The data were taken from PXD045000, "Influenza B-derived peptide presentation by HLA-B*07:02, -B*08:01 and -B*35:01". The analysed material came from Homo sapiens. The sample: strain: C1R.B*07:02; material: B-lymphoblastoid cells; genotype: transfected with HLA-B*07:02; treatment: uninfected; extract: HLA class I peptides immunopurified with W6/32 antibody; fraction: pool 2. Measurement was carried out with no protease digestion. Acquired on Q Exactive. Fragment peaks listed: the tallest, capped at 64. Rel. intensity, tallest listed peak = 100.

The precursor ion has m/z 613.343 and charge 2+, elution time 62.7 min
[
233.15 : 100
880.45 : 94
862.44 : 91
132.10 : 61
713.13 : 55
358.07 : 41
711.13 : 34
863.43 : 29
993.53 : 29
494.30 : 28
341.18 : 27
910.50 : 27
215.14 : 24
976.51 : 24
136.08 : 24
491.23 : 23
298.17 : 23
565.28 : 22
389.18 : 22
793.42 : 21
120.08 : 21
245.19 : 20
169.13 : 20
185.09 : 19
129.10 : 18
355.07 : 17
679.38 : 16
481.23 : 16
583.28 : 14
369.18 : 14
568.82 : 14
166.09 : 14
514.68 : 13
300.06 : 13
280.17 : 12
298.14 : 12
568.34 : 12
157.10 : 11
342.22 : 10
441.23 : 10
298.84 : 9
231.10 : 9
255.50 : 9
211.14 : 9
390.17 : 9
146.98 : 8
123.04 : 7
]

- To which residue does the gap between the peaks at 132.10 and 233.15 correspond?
  The spacing comes out at 101.05. That corresponds to threonine (T), residue mass 101.05.

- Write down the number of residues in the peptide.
  It contains 12 residues.

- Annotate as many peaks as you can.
  - y1+, 132.10
- y2+, 233.15
- b2+, 185.09
- b3+, 298.17
- b5+, 494.30
- b7+, 679.38
- b8+, 793.42
- b9+, 880.45
- b10+, 993.53
- y2-H2O+, 215.14
- y9-H2O+, 910.50
- b3-H2O+, 280.17
- b9-H2O+, 862.44
- b10-NH3+, 976.51
- a2+, 157.10
- internal-PL, 211.14
- internal-PVGQNS, 583.28

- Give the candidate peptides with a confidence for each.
  SPLPVGQNSLTL
Chance of being right: 99%

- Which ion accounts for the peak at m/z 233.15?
  m/z 233.15, ion y2+, the last 2 residues (TL), charge 1+.

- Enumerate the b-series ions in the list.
  b2, b3, b5, b7, b8, b9 and b10.

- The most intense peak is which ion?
  That's y2+ at m/z 233.15, in other words the last 2 residues (TL), charge 1+.